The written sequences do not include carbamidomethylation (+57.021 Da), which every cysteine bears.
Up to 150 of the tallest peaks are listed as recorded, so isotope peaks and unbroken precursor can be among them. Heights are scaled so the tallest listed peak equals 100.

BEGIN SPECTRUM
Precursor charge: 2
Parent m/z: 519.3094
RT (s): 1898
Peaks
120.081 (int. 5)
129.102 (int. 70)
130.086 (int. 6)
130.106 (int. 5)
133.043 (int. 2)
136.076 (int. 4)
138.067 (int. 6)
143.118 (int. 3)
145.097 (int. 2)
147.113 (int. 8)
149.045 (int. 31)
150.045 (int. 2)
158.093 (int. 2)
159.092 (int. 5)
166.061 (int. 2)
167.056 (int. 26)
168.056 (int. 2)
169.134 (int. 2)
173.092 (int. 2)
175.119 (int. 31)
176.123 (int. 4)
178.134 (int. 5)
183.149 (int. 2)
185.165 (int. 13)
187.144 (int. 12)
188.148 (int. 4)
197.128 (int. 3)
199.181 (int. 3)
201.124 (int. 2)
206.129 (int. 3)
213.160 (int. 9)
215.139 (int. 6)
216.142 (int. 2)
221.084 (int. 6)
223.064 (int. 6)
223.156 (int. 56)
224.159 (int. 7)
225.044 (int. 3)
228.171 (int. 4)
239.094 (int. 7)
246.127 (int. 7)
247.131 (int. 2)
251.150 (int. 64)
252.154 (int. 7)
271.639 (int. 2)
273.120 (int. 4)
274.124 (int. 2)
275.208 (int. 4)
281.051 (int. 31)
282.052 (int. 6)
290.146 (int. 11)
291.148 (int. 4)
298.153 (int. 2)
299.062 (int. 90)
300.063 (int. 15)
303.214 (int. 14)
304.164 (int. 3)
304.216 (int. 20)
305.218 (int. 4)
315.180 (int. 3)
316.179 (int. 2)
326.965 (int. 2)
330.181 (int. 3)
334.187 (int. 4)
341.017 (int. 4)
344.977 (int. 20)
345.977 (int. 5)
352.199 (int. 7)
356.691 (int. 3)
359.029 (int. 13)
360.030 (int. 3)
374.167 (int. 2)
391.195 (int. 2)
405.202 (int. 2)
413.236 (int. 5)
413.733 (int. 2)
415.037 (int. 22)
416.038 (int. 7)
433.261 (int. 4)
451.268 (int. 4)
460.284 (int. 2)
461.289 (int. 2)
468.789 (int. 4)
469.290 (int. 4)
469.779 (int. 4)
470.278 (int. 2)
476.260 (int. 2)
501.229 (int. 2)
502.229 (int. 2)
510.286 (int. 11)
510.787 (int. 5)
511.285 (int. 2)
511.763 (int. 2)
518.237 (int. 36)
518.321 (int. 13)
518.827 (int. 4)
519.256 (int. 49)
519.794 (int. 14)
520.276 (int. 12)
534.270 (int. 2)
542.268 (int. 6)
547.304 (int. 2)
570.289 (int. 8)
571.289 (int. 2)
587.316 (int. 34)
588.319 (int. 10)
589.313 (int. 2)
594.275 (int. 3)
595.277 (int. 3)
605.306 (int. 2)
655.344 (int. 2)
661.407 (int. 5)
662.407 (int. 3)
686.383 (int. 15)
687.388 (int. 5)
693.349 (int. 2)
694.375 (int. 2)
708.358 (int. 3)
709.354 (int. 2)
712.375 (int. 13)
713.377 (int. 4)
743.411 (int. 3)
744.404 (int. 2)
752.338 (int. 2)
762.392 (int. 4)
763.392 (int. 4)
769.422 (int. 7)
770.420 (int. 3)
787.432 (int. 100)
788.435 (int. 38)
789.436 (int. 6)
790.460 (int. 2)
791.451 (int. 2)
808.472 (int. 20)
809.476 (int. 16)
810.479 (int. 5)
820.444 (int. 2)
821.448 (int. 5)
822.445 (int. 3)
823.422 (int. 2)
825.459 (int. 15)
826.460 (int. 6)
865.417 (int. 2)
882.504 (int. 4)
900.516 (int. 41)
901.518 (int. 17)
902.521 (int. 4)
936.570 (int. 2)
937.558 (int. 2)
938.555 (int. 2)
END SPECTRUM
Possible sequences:
* VLLGIHTER 0.90
Mods: none; Calculated mass: 1036.6029 Da; Cleavages seen: 7 of 8; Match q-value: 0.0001; From protein: Plasminogen (plg, A0A8C4EPU0); Location: 645-653; Organism: Dicentrarchus labrax; Stretches of unproven order: H6-T7
Identified fragments: 158.09: y1-NH3, 175.12: y1, 176.12: y1 M+1, 185.17: a2, 213.16: b2, 271.64: y4^2, 304.16: y2, 356.69: y6^2, 413.24: y7^2, 469.78: y8^2, 470.28: y8^2 M+1, 542.27: y4, 655.34: y5, 694.38: y6-H2O, 712.38: y6, 713.38: y6 M+1, 825.46: y7, 826.46: y7 M+1, 938.56: y8
Likely co-fragmented peptide: HLTVPVSER/2 at m/z 519.29, with 251.15: b2, 352.20: b3, 391.20: y3, 451.27: b4, 587.32: y5, 686.38: y6, 787.43: y7, 900.52: y8

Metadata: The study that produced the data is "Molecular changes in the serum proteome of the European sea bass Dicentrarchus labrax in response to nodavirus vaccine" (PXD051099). organism=Dicentrarchus labrax. Sample details: material: blood serum. The proteins underwent trypsin digestion. Data were collected on Orbitrap Exploris 480.